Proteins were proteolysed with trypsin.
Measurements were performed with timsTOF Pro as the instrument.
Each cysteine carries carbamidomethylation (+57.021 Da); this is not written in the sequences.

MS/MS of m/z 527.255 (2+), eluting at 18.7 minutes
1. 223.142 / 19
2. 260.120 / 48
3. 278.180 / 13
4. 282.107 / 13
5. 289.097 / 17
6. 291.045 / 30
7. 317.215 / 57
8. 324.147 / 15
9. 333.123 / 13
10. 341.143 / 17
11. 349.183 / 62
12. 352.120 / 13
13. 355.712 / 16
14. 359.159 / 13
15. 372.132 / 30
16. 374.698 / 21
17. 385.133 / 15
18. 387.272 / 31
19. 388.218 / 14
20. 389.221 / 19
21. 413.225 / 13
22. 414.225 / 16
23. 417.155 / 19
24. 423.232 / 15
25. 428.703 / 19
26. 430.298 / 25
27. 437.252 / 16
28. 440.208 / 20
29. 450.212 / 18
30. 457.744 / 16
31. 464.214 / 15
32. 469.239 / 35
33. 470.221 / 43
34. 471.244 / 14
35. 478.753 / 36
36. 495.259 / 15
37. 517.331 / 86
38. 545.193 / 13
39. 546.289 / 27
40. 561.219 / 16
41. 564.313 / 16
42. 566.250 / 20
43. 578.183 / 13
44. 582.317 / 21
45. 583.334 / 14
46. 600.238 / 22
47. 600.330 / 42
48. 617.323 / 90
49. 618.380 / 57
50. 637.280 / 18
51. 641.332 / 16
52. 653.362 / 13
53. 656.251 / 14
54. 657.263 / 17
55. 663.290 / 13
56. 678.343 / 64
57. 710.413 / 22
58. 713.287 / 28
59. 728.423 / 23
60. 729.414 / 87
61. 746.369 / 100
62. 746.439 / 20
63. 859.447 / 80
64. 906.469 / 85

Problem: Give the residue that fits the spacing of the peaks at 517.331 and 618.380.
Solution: Gap: 101.049 | Match: threonine (T) | Residue mass: 101.048

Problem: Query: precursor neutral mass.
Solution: It comes to 1052.495 Da, via (m/z − 1.00728) × 2.

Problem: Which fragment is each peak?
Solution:
mz,ion
729.414,y7-17
517.331,y5
906.469,y8
618.380,y6
317.215,y3
372.132,b3-64
430.298,y4
728.423,y7-18
746.439,y7
495.259,precursor-64^2

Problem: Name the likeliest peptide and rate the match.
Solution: {"M[Oxidation]CQTSLGLK": 0.99}